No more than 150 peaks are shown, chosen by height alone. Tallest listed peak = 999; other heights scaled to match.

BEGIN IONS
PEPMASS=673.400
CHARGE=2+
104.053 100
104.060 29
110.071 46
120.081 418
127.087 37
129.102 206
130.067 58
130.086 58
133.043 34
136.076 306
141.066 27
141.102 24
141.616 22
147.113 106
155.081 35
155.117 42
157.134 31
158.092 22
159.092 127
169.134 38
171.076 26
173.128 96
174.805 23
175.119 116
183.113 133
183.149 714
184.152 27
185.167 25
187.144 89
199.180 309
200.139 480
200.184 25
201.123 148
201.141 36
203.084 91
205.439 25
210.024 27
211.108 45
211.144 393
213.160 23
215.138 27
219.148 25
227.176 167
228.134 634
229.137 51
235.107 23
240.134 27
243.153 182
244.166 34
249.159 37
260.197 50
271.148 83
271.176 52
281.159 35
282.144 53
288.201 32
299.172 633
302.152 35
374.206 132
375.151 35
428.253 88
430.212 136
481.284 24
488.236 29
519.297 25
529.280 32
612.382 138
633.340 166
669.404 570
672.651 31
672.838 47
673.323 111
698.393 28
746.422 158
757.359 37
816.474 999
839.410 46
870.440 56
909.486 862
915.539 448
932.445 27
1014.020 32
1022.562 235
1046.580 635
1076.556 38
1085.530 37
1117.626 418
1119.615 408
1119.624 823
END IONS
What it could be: {"LLPLYINC(cam)VLK": "confident"}
Chemical formula: C64H108N14O15S; Explained intensity: 27%; Bonds covered: 8 of 10; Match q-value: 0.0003; Protein: Protein transport protein Sec24C (NEMVEDRAFT_v1g103120, A7S3D9); Residues: 742-752; Neutral mass: 1344.785 Da; Residues whose order the peaks leave open: C8-V9
Fragment matches:
m/z 909.49: y7
m/z 1119.62: y9
m/z 199.18: a2
m/z 136.08: imm. Y
m/z 1022.56: y8
m/z 129.10: y1-H2O
m/z 227.18: b2
m/z 633.34: y5
m/z 746.42: y6
m/z 374.21: internal PLY
m/z 147.11: y1
m/z 130.09: y1-NH3
m/z 260.20: y2
m/z 133.04: imm. C(cam)
m/z 519.30: y4
m/z 200.18: a2+i

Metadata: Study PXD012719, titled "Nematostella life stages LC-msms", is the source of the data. Organism: Nematostella vectensis. Peptides were generated by digestion with trypsin. The data come from Q Exactive. Charge deconvolution was applied to those fragments whose charge was readable.